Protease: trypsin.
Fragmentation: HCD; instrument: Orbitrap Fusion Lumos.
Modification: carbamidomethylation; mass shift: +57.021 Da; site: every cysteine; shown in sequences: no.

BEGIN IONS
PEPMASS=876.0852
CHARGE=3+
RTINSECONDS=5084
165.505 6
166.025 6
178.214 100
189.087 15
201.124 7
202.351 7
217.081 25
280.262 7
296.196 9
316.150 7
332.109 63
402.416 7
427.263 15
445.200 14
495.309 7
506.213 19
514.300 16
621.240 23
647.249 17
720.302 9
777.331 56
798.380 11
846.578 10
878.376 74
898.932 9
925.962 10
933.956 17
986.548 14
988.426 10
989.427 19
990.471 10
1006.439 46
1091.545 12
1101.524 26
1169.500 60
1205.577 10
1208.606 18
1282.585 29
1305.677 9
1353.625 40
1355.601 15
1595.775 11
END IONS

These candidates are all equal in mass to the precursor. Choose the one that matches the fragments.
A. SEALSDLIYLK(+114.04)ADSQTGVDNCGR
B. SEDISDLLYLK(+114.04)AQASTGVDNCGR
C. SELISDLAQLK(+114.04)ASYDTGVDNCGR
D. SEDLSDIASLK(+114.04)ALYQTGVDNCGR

It is D, SEDLSDIASLK(+114.04)ALYQTGVDNCGR. Looking at matched b and y ions, we get 8 for A, 12 for B, 7 for C and 18 for D.

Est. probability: 0.99
Fragment annotation: 506.21 (y_4); 621.24 (y_5); 720.30 (y_6); 777.33 (y_7); 878.38 (y_8); 1006.44 (y_9); 1169.50 (y_10); 1282.59 (y_11); 1353.63 (y_12); 1595.78 (y_13); 798.38 (y_13²⁺); 933.96 (y_16²⁺); 1091.55 (y_19²⁺); 1205.58 (y_21²⁺); 217.08 (b_2); 332.11 (b_3); 445.20 (b_4); 647.25 (b_6); 988.43 (y_9-H2O); 989.43 (y_9-NH3); 189.09 (a_2); 201.12 (int LS); 316.15 (int DLS); 427.26 (int LK(+114.04)A); 514.30 (int ASLK(+114.04))